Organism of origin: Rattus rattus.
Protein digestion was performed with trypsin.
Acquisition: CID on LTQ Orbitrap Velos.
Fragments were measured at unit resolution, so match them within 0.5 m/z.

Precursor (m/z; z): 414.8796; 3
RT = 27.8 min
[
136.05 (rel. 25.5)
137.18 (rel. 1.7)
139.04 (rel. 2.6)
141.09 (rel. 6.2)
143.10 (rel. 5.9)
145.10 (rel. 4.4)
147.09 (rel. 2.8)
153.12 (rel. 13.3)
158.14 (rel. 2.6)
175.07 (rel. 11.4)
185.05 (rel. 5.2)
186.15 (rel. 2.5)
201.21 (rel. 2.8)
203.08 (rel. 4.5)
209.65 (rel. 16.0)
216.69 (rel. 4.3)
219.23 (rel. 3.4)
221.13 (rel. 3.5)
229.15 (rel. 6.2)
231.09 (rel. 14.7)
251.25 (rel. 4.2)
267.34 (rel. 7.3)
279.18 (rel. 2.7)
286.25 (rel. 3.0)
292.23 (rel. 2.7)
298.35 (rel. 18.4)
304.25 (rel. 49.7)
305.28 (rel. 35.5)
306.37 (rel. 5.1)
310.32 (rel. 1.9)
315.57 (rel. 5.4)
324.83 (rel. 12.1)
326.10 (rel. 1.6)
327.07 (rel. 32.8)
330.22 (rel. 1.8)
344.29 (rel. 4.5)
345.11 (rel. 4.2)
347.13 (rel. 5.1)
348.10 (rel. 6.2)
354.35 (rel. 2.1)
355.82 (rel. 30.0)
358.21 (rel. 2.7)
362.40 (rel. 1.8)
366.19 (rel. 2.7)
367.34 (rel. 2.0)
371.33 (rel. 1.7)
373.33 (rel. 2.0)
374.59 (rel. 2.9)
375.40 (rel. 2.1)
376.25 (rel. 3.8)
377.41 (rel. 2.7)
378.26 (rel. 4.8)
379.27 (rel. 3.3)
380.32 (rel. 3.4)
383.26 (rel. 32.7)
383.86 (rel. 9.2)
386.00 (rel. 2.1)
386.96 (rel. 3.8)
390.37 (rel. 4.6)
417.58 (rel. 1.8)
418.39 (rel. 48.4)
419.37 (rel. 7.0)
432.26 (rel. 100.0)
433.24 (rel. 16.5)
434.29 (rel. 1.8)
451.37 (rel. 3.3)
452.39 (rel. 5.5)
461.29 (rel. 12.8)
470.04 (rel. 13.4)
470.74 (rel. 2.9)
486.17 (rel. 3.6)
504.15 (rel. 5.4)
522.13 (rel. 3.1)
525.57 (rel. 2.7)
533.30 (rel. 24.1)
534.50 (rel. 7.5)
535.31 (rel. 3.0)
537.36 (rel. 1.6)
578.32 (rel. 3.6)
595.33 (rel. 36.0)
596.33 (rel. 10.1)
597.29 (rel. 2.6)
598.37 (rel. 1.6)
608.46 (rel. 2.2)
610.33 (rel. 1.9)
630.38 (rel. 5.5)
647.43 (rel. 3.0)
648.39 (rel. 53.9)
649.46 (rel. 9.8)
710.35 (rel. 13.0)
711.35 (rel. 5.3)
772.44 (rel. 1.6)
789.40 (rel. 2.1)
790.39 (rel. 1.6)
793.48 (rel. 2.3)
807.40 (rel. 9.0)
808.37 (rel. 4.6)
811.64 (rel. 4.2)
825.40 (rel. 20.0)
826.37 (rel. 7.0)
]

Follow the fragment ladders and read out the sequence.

The neutral mass of the precursor (m/z 414.8796, 3+) is 1241.617 Da.

The y-ion series, read from the C-terminus, with a start of 19.018 (water plus a proton):
y1 175.07: +156.05 = R
y2 304.25: +129.18 = E
y3 432.26: +128.01 = Q
y4 595.33: +163.07 = Y
y5 710.35: +115.02 = D
y6 825.40: +115.05 = D
The gap from the last y ion to the whole peptide (MH+) is 417.22, which corresponds to L/I with the terminal +304.21

Reading the b ions from the N-terminus, with a proton (1.007) as the start:
b1 418.39: +417.38 = L/I with the terminal +304.21
b2 533.30: +114.91 = D
b3 648.39: +115.09 = D

The spectrum matches [+304.2054]-LDDYQER, whose calculated mass is 1241.619 Da. The ladders do not distinguish L from I.

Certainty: 99%
Labelled peaks:
y1 +R	175.07
y2 +E	304.25
y3 +Q	432.26
y4 +Y	595.33
y4²⁺	298.35
y5 +D	710.35
y5²⁺	355.82
y6 +D	825.40
b1 +[+304.2054]-L	418.39
b1²⁺	209.65
b2 +D	533.30
b3 +D	648.39
b3²⁺	324.83
y6-H2O	807.40
b3-H2O	630.38
b5-H2O²⁺	461.29
a1	390.37
imm(Y)	136.05
b1 iso1	419.37
y3 iso1	433.24
b2 iso1	534.50
y4 iso1	596.33
b3 iso1	649.46
y5 iso1	711.35
y6 iso1	826.37